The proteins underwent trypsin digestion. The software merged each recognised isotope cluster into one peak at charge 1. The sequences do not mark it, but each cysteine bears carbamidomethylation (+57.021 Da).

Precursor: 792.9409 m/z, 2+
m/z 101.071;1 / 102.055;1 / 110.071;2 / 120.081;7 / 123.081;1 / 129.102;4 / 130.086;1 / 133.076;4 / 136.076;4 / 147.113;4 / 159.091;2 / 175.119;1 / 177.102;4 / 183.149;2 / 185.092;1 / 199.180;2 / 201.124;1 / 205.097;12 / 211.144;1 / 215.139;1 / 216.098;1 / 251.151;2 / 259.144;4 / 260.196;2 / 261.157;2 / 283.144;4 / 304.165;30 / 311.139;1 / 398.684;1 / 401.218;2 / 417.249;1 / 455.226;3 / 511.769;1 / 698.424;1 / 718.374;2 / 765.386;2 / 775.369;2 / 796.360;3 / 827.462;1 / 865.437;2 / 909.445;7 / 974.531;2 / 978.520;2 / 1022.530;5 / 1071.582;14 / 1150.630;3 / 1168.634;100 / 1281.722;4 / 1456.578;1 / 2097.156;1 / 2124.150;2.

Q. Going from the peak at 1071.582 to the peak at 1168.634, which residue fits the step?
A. The gap equals 97.052 and corresponds to proline (P), which has a residue mass of 97.053.

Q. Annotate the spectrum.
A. 147.113 y1; 260.196 y2; 698.424 y6; 827.462 y7; 974.531 y8; 1071.582 y9; 1168.634 y10; 1281.722 y11; 205.097 b2; 304.165 b3; 417.249 b4; 129.102 y1-H2O; 130.086 y1-NH3; 1150.630 y10-H2O; 177.102 a2; 183.149 int LP-CO; 211.144 int LP; 251.151 int HI; 102.055 Imm-E; 110.071 Imm-H; 120.081 Imm-F

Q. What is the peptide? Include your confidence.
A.
1. GFVLPPFESTHILK (near certain)

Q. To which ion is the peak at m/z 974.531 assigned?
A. The ion y8 accounts for m/z 974.531: the last 8 residues (FESTHILK), charge 1+.

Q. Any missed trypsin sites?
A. Count: 0.

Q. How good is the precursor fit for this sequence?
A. Calculated m/z: 792.9429; error: -2.5 ppm.

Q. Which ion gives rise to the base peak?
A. m/z 1168.634 is y10: the last 10 residues (PPFESTHILK), charge 1+.